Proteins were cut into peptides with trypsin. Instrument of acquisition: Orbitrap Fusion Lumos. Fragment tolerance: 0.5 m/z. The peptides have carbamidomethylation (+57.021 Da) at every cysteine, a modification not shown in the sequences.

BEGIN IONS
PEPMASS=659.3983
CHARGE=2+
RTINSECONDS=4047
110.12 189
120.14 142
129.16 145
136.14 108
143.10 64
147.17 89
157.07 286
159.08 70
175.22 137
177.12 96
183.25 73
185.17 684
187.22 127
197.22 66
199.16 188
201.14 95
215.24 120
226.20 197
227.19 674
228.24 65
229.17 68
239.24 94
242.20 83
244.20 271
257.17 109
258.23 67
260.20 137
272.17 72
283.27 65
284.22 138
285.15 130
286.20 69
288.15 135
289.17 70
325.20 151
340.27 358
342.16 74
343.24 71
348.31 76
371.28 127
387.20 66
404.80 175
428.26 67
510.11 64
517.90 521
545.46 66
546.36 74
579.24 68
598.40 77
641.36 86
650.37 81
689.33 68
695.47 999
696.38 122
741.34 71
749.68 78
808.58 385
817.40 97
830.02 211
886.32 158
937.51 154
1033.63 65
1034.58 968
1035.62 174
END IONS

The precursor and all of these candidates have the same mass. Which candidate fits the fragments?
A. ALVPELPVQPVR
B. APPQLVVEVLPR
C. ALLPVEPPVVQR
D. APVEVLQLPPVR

A, namely ALVPELPVQPVR.

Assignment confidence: secure, 99%
Interpreted peaks:
mz,ion
157.07,y1-18 or a2
175.22,y1
185.17,b2
257.17,y2-17
284.22,b3
348.31,y6^2+
371.28,y3
404.80,y7^2+
517.90,y9^2+
598.40,y5
650.37,precursor-18^2+
695.47,y6
696.38,y6 13C
808.58,y7
937.51,y8
1034.58,y9
1035.62,y9 13C